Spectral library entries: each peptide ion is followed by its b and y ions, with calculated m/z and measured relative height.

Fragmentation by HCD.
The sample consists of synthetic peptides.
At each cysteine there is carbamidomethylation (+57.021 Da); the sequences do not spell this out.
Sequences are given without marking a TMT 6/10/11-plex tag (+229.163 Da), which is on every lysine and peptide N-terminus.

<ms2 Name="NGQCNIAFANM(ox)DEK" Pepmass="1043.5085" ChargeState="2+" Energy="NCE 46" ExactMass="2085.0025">
<mz>344.213 376.276 401.235 505.318 529.293 620.345 689.324 803.367 916.451 987.488 1134.556 1205.594</mz>
<intensity>0.35 0.26 0.28 0.38 0.44 0.10 0.31 1.00 0.30 0.25 0.10 0.04</intensity>
<label>"b1" "y1" "b2" "y2" "b3" "y3" "b4" "b5" "b6" "b7" "b8" "b9"</label>
</ms2>

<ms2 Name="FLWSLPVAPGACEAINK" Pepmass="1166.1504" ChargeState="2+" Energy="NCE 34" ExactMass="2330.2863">
<mz>376.276 377.239 490.323 594.816 603.403 630.334 674.440 676.402 728.395 763.434 803.482 876.518 963.513 973.571 1034.550 1072.639 1091.572 1143.676 1188.624 1259.661 1358.730 1455.783 1568.867 1655.899</mz>
<intensity>0.16 0.33 0.84 0.09 0.12 0.04 0.16 0.44 0.04 0.93 0.07 1.00 0.09 0.05 0.04 0.26 0.05 0.39 0.89 0.32 0.04 0.98 0.09 0.09</intensity>
<label>"y1" "b1" "b2" "y9++" "y3" "y10++" "y4" "b3" "y12++" "b4" "y5" "b5" "y6" "b6" "y7" "b7" "y8" "b8" "y9" "y10" "y11" "y12" "y13" "y14"</label>
</ms2>

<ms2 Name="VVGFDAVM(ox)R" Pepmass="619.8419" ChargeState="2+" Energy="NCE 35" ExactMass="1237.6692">
<mz>175.119 322.154 329.239 428.307 485.328 492.260 632.397 747.424 811.377 818.461 910.445 917.529 1064.565</mz>
<intensity>0.69 0.02 1.00 0.22 0.17 0.28 0.12 0.99 0.05 0.45 0.06 0.19 0.01</intensity>
<label>"y1" "y2" "b1" "b2" "b3" "y4" "b4" "b5" "y7" "b6" "y8" "b7" "b8"</label>
</ms2>

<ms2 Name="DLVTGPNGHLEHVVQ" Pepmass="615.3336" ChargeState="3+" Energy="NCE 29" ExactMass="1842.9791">
<mz>147.076 246.145 345.197 458.281 482.272 557.350 560.801 565.291 617.343 644.326 658.397 681.864 715.419 724.399 750.402 799.928 849.462 926.514 983.536 1120.595 1362.721</mz>
<intensity>0.73 0.40 0.12 0.11 0.03 0.18 0.23 0.03 0.18 0.03 0.12 0.79 0.18 0.03 1.00 0.36 0.15 0.04 0.07 0.03 0.03</intensity>
<label>"y1" "y2" "b1" "b2" "y4" "b3" "b9++" "y10++" "b10++" "y12++" "b4" "b11++" "b5" "y6" "y14++" "b13++" "b14++" "b7" "b8" "b9" "b11"</label>
</ms2>

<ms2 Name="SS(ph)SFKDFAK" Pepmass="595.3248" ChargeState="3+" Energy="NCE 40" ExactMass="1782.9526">
<mz>317.202 376.276 447.313 484.201 533.837 594.381 607.371 650.887 669.331 709.408</mz>
<intensity>0.45 0.83 0.40 0.07 0.18 1.00 0.17 0.50 0.04 0.29</intensity>
<label>"b1" "y1" "y2" "b2" "y5++" "y3" "y6++" "y7++" "b7++" "y4"</label>
</ms2>

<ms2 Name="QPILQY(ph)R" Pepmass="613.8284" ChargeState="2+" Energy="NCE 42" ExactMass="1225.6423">
<mz>175.119 358.229 418.149 455.282 546.207 568.366 659.291 681.450 772.375 809.508 869.428</mz>
<intensity>0.39 1.00 0.10 0.12 0.08 0.33 0.18 0.16 0.06 0.06 0.68</intensity>
<label>"y1" "b1" "y2" "b2" "y3" "b3" "y4" "b4" "y5" "b5" "y6"</label>
</ms2>

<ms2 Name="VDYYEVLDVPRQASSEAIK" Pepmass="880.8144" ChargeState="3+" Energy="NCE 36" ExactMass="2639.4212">
<mz>329.239 376.276 444.266 489.360 560.397 607.329 609.854 658.380 689.440 707.914 765.428 770.392 776.472 789.922 821.970 853.951 863.504 889.470 899.435 934.541 936.025 976.502 998.503 1017.557 1041.023 1062.599 1076.542 1099.089 1111.587 1133.084 1156.602 1226.614 1315.753 1325.683 1414.822</mz>
<intensity>0.10 0.17 0.28 0.06 0.09 0.11 0.01 0.14 0.03 1.00 0.03 0.11 0.05 0.03 0.03 0.01 0.08 0.01 0.28 0.06 0.05 0.01 0.16 0.08 0.07 0.07 0.09 0.22 0.06 0.05 0.15 0.47 0.03 0.07 0.03</intensity>
<label>"b1" "y1" "b2" "y2" "y3" "b3" "y9++" "y10++" "y4" "y11++" "y12++" "b4" "y5" "b11++" "y13++" "b12++" "y6" "b13++" "b5" "y7" "y15++" "b15++" "b6" "y16++" "b16++" "y8" "b17++" "y17++" "b7" "b18++" "y18++" "b8" "y10" "b9" "y11"</label>
</ms2>

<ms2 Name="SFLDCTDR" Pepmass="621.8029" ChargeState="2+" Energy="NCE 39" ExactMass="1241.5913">
<mz>175.119 290.146 317.202 391.194 464.271 551.224 577.355 666.251 692.382 779.335 852.412 926.404 953.460 1068.487</mz>
<intensity>1.00 0.06 0.23 0.04 0.31 0.75 0.25 0.07 0.74 0.07 0.10 0.09 0.04 0.20</intensity>
<label>"y1" "y2" "b1" "y3" "b2" "y4" "b3" "y5" "b4" "y6" "b5" "y7" "b6" "b7"</label>
</ms2>

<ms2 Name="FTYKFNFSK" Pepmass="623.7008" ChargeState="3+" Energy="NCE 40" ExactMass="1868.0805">
<mz>376.276 377.239 463.308 478.286 499.807 573.342 610.376 614.876 630.363 641.350 696.408 703.897 724.419 746.932 871.488 998.608 1228.745 1259.719 1493.819</mz>
<intensity>0.70 0.80 1.00 0.67 0.41 0.12 0.65 0.24 0.58 0.43 0.25 0.16 0.81 0.45 0.92 0.10 0.06 0.08 0.04</intensity>
<label>"y1" "b1" "y2" "b2" "b4++" "b5++" "y3" "y6++" "b6++" "b3" "y7++" "b7++" "y4" "y8++" "y5" "b4" "y6" "b6" "b8"</label>
</ms2>

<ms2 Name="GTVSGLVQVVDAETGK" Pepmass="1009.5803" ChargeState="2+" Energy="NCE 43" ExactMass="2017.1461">
<mz>287.192 376.276 388.239 433.297 487.308 534.345 574.340 631.361 663.387 734.425 744.445 843.514 849.452 948.520 971.572 1047.588 1070.641 1169.709 1175.647 1274.715 1284.736 1355.773 1531.853</mz>
<intensity>0.35 0.35 1.00 0.53 0.50 0.52 0.46 0.97 0.14 0.40 0.82 0.39 0.16 0.12 0.33 0.05 0.10 0.03 0.04 0.02 0.08 0.01 0.01</intensity>
<label>"b1" "y1" "b2" "y2" "b3" "y3" "b4" "b5" "y4" "y5" "b6" "b7" "y6" "y7" "b8" "y8" "b9" "b10" "y9" "y10" "b11" "b12" "y13"</label>
</ms2>

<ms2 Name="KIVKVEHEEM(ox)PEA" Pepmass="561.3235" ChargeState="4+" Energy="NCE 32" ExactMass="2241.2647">
<mz>219.098 294.218 316.150 350.760 386.284 400.294 462.321 463.186 508.008 551.022 578.923 594.036 628.457 643.048 675.399 692.978 761.508 890.550</mz>
<intensity>0.03 0.02 0.38 0.01 0.01 0.02 0.11 0.02 0.27 0.41 0.02 1.00 0.02 0.76 0.01 0.05 0.02 0.01</intensity>
<label>"y2" "b1++" "y3" "b2++" "b4+++" "b3++" "b6+++" "y4" "b7+++" "b8+++" "b4++" "b9+++" "b5++" "b10+++" "b11+++" "b6++" "b7++" "b9++"</label>
</ms2>

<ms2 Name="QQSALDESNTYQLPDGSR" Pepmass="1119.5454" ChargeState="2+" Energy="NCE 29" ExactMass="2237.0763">
<mz>175.119 319.172 358.229 486.287 531.252 573.319 644.336 757.441 772.395 872.468 935.458 1001.510 1036.506 1088.542 1150.549 1202.585 1237.581 1303.633 1366.623 1466.696 1481.650 1594.734 1665.771 1707.839 1752.803 1880.862 1919.918</mz>
<intensity>0.19 1.00 0.45 0.18 0.46 0.13 0.27 0.19 0.08 0.57 0.08 0.25 0.06 0.15 0.07 0.07 0.18 0.06 0.47 0.10 0.23 0.28 0.13 0.26 0.13 0.08 0.17</intensity>
<label>"y1" "y3" "b1" "b2" "y5" "b3" "y6" "b5" "y7" "b6" "y8" "b7" "y9" "b8" "y10" "b9" "y11" "b10" "y12" "b11" "y13" "y14" "y15" "b13" "y16" "y17" "b15"</label>
</ms2>

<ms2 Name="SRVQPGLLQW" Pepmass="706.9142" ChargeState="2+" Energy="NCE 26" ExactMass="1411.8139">
<mz>205.097 333.156 427.756 446.240 473.303 484.298 540.840 559.324 572.372 604.869 700.430 713.398 841.457 854.505 967.589 1080.673 1208.731</mz>
<intensity>0.04 0.08 0.01 0.03 0.02 0.08 0.19 0.01 0.02 1.00 0.25 0.18 0.01 0.02 0.12 0.28 0.09</intensity>
<label>"y1" "y2" "b6++" "y3" "b2" "b7++" "b8++" "y4" "b3" "b9++" "b4" "y6" "y7" "b6" "b7" "b8" "b9"</label>
</ms2>

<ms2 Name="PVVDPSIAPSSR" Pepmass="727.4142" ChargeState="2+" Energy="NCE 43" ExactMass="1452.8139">
<mz>175.119 262.151 327.223 426.291 446.236 517.273 525.360 630.357 640.387 737.440 814.442 824.472</mz>
<intensity>0.52 0.08 0.04 0.47 0.27 0.13 0.19 0.03 0.72 0.03 1.00 0.12</intensity>
<label>"y1" "y2" "b1" "b2" "y4" "y5" "b3" "y6" "b4" "b5" "y8" "b6"</label>
</ms2>